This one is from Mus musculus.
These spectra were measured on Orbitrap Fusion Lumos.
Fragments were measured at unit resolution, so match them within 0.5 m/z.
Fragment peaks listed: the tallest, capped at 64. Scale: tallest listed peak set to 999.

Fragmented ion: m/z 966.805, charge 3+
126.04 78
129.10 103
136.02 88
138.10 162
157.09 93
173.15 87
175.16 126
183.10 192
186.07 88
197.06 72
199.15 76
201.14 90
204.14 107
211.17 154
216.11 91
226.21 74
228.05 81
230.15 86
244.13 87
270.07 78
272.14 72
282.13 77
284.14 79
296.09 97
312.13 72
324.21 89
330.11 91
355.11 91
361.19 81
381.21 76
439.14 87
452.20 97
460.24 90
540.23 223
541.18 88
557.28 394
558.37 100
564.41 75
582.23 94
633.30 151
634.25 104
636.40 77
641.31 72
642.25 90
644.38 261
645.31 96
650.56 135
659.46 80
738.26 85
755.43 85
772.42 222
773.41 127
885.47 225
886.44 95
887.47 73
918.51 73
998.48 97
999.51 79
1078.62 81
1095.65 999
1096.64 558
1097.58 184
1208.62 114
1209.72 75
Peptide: NSQPHS(+79.97)PTSSLTAGASSLPLLQSPPSTR
Posterior probability: 0.40
Lower-ranked matches: NSQPHSPTSSLTAGASS(+79.97)LPLLQSPPSTR 0.15; NSQPHSPTSSLTAGAS(+79.97)SLPLLQSPPSTR 0.15; NSQPHSPTS(+79.97)SLTAGASSLPLLQSPPSTR 0.10
These differ only in where the modification sits.
Fragment assignments (top candidate):
ion	m/z
y1-H2O	157.09
y1	175.16
b3-H2O	312.13
b3	330.11
y4	460.24
y5	557.28
y5 isotope	558.37
b5	564.41
b6-H3PO4	633.30
y6	644.38
y6 isotope	645.31
b12^2	659.46
y7	772.42
y7 isotope	773.41
y8	885.47
y8 isotope	886.44
b9-H3PO4	918.51
y9 or b20-H2O^2	998.48
y10-NH3	1078.62
y10	1095.65
y10 isotope	1096.64
y11	1208.62
y11 isotope	1209.72